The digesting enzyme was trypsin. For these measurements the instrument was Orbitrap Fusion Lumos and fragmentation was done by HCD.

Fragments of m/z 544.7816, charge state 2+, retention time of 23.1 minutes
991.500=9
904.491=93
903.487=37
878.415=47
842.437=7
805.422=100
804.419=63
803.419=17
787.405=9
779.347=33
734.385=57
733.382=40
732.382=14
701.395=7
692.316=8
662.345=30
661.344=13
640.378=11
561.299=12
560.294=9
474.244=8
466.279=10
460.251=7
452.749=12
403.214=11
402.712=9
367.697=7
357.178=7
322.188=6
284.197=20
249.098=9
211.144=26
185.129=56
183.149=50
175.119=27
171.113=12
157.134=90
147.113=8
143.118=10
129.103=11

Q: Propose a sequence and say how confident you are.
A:
1) PIVSSMGAGNR, almost certain, 99%

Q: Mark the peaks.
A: 175.12 = y1 | 183.15 = a2 | 211.14 = b2 | 474.24 = y5 | 692.32 = y7 | 779.35 = y8 | 878.42 = y9 | 991.50 = y10

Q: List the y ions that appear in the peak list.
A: y1, y5, y7, y8, y9 and y10.